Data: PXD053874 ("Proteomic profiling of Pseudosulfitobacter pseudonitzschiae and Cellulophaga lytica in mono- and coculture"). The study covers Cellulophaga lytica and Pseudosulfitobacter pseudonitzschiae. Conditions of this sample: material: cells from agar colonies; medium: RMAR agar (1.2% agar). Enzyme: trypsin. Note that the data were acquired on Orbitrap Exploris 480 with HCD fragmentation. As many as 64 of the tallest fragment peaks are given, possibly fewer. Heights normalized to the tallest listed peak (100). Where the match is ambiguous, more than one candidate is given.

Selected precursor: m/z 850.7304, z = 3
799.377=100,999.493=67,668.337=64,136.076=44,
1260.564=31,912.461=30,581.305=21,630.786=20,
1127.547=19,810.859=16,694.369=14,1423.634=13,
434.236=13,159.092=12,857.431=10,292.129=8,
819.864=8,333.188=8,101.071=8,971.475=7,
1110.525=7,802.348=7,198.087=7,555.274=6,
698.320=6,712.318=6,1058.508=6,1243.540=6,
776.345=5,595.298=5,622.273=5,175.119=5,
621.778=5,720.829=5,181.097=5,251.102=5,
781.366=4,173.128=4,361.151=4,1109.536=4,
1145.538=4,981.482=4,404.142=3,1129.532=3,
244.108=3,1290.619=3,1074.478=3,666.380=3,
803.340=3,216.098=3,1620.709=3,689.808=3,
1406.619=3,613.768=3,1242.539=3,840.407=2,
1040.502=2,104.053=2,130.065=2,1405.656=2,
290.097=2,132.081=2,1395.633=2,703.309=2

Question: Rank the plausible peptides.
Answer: WGLTHVYNSSDYQSIMSFTSAR
Probability correct: 0.99
Also possible: none

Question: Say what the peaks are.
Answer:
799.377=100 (y_7),999.493=67 (y_9),668.337=64 (y_6),136.076=44 (imm(Y)),
1260.564=31 (b_11),912.461=30 (y_8),581.305=21 (y_5),630.786=20 (b_11²⁺),
1127.547=19 (y_10),810.859=16 (b_14-H2O²⁺),694.369=14 (b_6),1423.634=13 (b_12),
434.236=13 (y_4),159.092=12 (imm(W)),857.431=10 (b_7),292.129=8 (int(YQ)),
819.864=8 (b_14²⁺),333.188=8 (y_3),101.071=8 (imm(Q)),971.475=7 (b_8),
1110.525=7 (y_10-NH3),802.348=7 (unassigned),198.087=7 (int(QS-H2O)),555.274=6 (y_10-H2O²⁺),
698.320=6 (unassigned),712.318=6 (b_12²⁺),1058.508=6 (b_9),1243.540=6 (b_11-NH3),
776.345=5 (b_13²⁺),595.298=5 (b_5),622.273=5 (b_11-NH3²⁺),175.119=5 (y_1),
621.778=5 (b_11-H2O²⁺),720.829=5 (unassigned),181.097=5 (unassigned),251.102=5 (unassigned),
781.366=4 (y_7-H2O),173.128=4 (unassigned),361.151=4 (unassigned),1109.536=4 (y_10-H2O),
1145.538=4 (b_10),981.482=4 (y_9-H2O),404.142=3 (int(NSSD)),1129.532=3 (unassigned),
244.108=3 (b_2),1290.619=3 (y_11),1074.478=3 (unassigned),666.380=3 (unassigned),
803.340=3 (unassigned),216.098=3 (int(QS)),1620.709=3 (b_14-H2O),689.808=3 (unassigned),
1406.619=3 (unassigned),613.768=3 (unassigned),1242.539=3 (unassigned),840.407=2 (unassigned),
1040.502=2 (b_9-H2O),104.053=2 (imm(M)),130.065=2 (unassigned),1405.656=2 (unassigned),
290.097=2 (int(SSD)),132.081=2 (unassigned),1395.633=2 (a_12),703.309=2 (b_12-H2O²⁺)